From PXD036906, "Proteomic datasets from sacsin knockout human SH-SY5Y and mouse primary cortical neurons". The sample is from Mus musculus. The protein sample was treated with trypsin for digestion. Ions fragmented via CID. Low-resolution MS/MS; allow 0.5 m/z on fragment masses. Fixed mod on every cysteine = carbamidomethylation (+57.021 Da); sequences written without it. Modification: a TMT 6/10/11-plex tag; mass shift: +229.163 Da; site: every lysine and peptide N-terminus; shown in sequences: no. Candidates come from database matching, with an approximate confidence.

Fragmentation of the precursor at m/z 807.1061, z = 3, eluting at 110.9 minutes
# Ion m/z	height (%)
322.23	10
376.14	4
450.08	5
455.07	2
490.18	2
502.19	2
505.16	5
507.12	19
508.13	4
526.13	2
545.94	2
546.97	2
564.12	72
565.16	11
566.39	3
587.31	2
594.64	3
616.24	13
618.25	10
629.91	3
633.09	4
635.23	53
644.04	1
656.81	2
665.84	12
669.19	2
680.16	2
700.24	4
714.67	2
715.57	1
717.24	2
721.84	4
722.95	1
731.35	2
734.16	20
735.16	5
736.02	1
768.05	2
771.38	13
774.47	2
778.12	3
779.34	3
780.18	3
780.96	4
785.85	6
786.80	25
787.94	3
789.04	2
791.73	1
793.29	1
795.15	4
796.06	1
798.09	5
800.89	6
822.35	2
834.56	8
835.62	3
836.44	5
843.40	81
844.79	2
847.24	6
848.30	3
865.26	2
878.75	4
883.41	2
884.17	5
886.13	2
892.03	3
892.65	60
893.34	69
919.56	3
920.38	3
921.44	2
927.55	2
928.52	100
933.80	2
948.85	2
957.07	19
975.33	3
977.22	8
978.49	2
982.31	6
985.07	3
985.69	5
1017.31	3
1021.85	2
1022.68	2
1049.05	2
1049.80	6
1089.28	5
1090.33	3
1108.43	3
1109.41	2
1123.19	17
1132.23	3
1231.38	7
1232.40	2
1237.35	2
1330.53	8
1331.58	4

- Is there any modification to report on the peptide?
  No, there is none to report.

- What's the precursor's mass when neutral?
  The calculation (m/z − 1.00728) × 3 returns 2418.296 Da.

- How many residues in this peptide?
  Residues: 20.

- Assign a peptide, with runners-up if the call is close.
  1. MLLLADMDVVNQLVAGGQFR: 99%

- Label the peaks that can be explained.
  322.23 -> y2, 450.08 -> y3, 507.12 -> y4, 508.13 -> y4 isotope, 564.12 -> y5, 565.16 -> y5 isotope, 594.64 -> y11++, 616.24 -> b9++, 618.25 -> y6-NH3, 635.23 -> y6, 665.84 -> b10++, 700.24 -> b4, 734.16 -> y7, 735.16 -> y7 isotope, 771.38 -> b5, 786.80 -> b12++, 843.40 -> b13++, 847.24 -> y8, 848.30 -> y8 isotope, 893.34 -> b14++, 928.52 -> b15++, 957.07 -> b16++, 975.33 -> y9, 1017.31 -> b7, 1089.28 -> y10, 1090.33 -> y10 isotope, 1123.19 -> b19++, 1231.38 -> b9, 1232.40 -> b9 isotope, 1330.53 -> b10, 1331.58 -> b10 isotope

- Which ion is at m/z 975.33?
  m/z 975.33 is labelled y9, which refers to the last 9 residues (QLVAGGQFR), charge 1+.

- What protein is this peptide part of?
  Synaptophysin (Syp, Q62277), residues 1 to 20.

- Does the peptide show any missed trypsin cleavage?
  Missed cleavages: none.

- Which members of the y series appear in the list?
  y2, y3, y4, y5, y6, y7, y8, y9, y10 and y11.